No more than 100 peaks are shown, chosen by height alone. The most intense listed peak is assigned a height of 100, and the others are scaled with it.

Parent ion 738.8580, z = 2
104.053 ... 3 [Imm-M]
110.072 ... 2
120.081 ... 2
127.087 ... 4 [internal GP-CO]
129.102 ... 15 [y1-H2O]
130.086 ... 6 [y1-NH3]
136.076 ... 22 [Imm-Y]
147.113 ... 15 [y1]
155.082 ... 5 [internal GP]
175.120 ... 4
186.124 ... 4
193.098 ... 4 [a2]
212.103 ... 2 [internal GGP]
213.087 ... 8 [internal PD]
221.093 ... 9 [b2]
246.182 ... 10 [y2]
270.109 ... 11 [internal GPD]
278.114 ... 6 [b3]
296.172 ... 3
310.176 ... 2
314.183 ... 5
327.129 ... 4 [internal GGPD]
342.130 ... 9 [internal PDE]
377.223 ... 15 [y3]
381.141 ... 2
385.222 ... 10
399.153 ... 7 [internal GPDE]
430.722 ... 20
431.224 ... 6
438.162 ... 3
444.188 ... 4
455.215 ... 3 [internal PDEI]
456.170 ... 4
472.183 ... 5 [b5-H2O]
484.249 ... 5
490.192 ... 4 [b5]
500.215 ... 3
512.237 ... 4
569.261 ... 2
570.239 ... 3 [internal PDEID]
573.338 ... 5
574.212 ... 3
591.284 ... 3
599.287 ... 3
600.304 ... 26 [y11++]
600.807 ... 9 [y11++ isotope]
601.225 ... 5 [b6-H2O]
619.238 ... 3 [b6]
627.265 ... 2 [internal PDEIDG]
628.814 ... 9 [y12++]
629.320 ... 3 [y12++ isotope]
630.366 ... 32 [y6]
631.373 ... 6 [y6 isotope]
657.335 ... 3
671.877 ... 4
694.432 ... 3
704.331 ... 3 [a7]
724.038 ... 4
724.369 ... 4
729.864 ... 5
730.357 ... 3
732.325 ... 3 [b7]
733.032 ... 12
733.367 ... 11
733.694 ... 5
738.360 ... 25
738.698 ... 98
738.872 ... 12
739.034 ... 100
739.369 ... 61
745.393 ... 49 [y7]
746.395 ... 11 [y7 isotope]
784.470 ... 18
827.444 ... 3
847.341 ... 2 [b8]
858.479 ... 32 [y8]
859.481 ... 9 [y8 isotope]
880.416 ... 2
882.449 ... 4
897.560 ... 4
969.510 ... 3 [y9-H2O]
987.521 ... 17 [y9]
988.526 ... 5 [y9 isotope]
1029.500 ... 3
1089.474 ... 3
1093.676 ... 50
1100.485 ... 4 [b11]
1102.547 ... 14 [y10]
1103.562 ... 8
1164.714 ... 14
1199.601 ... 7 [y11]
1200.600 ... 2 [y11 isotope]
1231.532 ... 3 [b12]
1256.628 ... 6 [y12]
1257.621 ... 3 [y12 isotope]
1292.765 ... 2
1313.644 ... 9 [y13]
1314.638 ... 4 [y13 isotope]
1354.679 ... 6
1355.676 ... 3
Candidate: YGGPDEIDGPVMVK
Confidence: firm
Modifications: none; Elemental formula: C65H101N15O22S; Matched intensity: 44%; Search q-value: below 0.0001; Source protein: 5-formaminoimidazole-4-carboxamide-1-(beta)-D-ribofuranosyl 5'-monophosphate synthetase (purP, Q6LXH8); Neutral mass: 1475.701 Da; Order not fixed by the main ion series: G9-V11
Probable co-eluting peptide: GKQAPVIPLITGQR (2+), giving 175.120 [y1], 186.124 [b2], 314.183 [b3], 385.222 [b4], 784.470 [y7], 897.560 [y8], 1093.676 [y10], 1164.714 [y11], 1292.765 [y12]

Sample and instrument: Species listed for the study: Nitratidesulfovibrio vulgaris str. Hildenborough and Methanococcus maripaludis S2. The sample: treatment: monoculture; material: whole cells; medium: CCMA medium, anaerobic, 37 °C; time: stationary phase. Enzyme: trypsin. Instrument and fragmentation method: Orbitrap Exploris 480, HCD.